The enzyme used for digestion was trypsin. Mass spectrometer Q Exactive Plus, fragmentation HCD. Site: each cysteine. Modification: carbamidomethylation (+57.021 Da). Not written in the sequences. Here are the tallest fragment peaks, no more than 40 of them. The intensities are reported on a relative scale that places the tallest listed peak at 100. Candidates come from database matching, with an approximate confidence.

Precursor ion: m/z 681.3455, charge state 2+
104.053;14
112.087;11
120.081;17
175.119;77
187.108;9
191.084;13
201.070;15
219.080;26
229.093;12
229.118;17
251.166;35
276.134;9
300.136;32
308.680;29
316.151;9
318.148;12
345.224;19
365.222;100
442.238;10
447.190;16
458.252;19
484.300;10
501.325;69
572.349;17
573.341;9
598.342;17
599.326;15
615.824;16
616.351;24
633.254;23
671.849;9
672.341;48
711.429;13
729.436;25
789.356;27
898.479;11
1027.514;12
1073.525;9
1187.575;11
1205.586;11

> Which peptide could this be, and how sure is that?
MSVEADIN(+0.98)GLRR (prob. 0.99)

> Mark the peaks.
  104.053 immonium M
  112.087 immonium R-NH3
  175.119 y1
  187.108 internal SV
  191.084 a2
  201.070 b2-H2O
  219.080 b2
  229.118 internal VE
  300.136 b3-H2O
  316.151 internal SVE
  318.148 b3
  365.222 y6(2+)
  442.238 internal N(+0.98)GLR
  447.190 b4
  458.252 y8(2+)
  484.300 y4-NH3
  501.325 y4
  599.326 y5-NH3
  615.824 y11(2+)
  616.351 y5
  633.254 b6
  672.341 precursor-H2O(2+)
  729.436 y6
  898.479 y8-NH3
  1027.514 y9-NH3
  1187.575 b11